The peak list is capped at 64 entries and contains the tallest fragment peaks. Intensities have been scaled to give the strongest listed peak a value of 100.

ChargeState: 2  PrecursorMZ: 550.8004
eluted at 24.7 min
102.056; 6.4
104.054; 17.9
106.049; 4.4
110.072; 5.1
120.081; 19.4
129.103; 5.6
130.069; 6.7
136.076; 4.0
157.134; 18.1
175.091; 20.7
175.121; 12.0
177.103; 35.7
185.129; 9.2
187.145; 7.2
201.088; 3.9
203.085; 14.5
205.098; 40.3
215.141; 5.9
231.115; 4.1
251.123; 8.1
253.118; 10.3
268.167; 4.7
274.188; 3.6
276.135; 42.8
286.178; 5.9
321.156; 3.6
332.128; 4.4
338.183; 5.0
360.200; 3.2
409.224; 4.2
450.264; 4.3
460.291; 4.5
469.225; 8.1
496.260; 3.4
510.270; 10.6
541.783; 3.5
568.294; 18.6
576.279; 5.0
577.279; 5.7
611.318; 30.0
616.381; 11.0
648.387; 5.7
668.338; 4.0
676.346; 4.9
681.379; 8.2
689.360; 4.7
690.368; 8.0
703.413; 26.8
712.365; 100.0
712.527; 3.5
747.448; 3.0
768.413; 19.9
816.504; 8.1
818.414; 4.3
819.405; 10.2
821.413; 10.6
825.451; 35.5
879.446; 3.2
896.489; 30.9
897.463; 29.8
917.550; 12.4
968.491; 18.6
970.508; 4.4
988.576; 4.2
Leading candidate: GFAITTTAYR
Probability: 90%
Matched intensity: 53%
Cleavages seen: 8 of 9
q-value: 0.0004
Species: Nitratidesulfovibrio vulgaris
Residues the ladder does not order: G1-F2
Interpreted peaks:
Imm-F: 120.08
Imm-Y: 136.08
internal AI-CO: 157.13
y1: 175.12
a2: 177.10
internal AI: 185.13
internal IT-CO: 187.15
b2: 205.10
internal IT: 215.14
internal AIT-H2O: 268.17
b3: 276.14
internal AIT: 286.18
y2-NH3: 321.16
y2: 338.18
y3: 409.22
y4: 510.27
prec-H2O++: 541.78
y5: 611.32
y6: 712.37
y7: 825.45
y8: 896.49

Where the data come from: The study's record names Nitratidesulfovibrio vulgaris str. Hildenborough and Methanococcus maripaludis S2. Experimental condition: material: whole cells; medium: CCMA medium, anaerobic, 37 °C; time: stationary phase. For digestion, trypsin was used. Measured on Orbitrap Exploris 480 (HCD).